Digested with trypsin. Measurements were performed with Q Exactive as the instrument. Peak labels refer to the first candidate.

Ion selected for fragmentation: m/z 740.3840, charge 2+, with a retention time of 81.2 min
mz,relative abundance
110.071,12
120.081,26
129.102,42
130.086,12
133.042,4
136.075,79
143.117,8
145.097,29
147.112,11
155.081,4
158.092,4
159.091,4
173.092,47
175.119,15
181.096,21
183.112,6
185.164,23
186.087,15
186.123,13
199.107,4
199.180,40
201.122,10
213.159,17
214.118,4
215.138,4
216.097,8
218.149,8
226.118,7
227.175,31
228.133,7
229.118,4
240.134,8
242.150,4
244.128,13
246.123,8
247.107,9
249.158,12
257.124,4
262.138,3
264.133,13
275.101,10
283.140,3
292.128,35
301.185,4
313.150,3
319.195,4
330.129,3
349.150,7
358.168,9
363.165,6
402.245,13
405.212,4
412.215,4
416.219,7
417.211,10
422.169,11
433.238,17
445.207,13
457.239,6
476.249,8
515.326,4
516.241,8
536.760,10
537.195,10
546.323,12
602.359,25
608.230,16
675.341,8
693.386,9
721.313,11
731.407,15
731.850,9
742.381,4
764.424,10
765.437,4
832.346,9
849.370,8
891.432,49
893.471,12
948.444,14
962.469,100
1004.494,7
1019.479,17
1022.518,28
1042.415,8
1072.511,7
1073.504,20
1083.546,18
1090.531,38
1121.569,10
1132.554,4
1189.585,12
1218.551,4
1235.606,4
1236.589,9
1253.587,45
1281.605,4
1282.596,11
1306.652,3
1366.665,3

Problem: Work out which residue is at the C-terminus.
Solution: That is arginine (R).

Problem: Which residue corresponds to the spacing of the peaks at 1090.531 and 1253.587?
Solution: The gap comes to 163.056. The residue that fits is tyrosine (Y), residue mass 163.063.

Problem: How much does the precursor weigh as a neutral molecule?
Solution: Subtract 1.00728 from the m/z and multiply the result by 2: 1478.753 Da.

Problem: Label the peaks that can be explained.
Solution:
ion	m/z
imm C(cam)	133.042
imm Y	136.075
y1-17	158.092
y1	175.119
a2	199.180
b2	227.175
internal YQA	363.165
y3	402.245
internal LYQ	405.212
internal LYQA	476.249
y4	515.326
y9-18^2	536.760
y5	602.359
y6	731.407
y7	891.432
y8	962.469
y9-18	1072.511
y9-17	1073.504
y9	1090.531
y10	1253.587
y11	1366.665

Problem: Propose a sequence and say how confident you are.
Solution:
  ILYQAC[Carbamidomethyl]ESILNR (confidence 0.99)
Likely also present: TAANVEEAFINTAK (2+, m/z 739.88): y1 147.112, b2 173.092, y2 218.149, b3 244.128, y3 319.195, y4 433.238, b5 457.239, y5 546.323, y6 693.386, y7 764.424, y8 893.471, y9 1022.518, y12 1306.652